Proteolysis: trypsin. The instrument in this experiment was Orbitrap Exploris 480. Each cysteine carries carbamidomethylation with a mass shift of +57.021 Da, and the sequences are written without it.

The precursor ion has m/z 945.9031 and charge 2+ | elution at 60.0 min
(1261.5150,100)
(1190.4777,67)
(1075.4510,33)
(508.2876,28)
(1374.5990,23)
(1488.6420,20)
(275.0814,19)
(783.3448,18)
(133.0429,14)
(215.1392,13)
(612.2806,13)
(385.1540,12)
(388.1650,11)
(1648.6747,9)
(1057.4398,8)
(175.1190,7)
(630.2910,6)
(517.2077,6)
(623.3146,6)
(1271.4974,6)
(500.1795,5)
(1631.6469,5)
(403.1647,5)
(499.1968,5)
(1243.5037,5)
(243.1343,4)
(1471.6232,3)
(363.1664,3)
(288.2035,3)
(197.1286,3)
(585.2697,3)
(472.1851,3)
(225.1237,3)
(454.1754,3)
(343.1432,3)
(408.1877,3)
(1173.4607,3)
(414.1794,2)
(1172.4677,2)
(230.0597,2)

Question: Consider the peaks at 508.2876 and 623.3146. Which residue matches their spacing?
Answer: Observed 115.0270, residue mass 115.0269, matched to aspartate (D).

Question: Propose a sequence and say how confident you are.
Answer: {"EICNLADEYCDGYLR": "near certain"}

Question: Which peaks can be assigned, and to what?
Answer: 1261.5150 is y10, 1190.4777 is y9, 1075.4510 is y8, 508.2876 is y4, 1374.5990 is y11, 1488.6420 is y12, 275.0814 is internal CN, 783.3448 is y6, 133.0429 is immonium C(cam), 215.1392 is a2, 612.2806 is b5-H2O, 385.1540 is b3-H2O, 388.1650 is internal ICN, 1648.6747 is y13, 1057.4398 is y8-H2O, 175.1190 is y1, 630.2910 is b5, 517.2077 is b4, 623.3146 is y5, 500.1795 is b4-NH3, 1631.6469 is y13-NH3, 403.1647 is b3, 499.1968 is b4-H2O, 1243.5037 is y10-H2O, 243.1343 is b2, 1471.6232 is y12-NH3, 288.2035 is y2, 225.1237 is b2-H2O, 1173.4607 is y9-NH3, 1172.4677 is y9-H2O

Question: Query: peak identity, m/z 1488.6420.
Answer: At m/z 1488.6420 the ion is y12, which denotes the last 12 residues (NLADEYCDGYLR), charge 1+.

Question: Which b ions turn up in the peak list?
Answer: b2, b3, b4 and b5.

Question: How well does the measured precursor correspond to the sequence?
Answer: Using the theoretical m/z of 945.9035, one obtains an error of -0.4 ppm.

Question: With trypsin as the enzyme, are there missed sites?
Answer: The peptide contains none.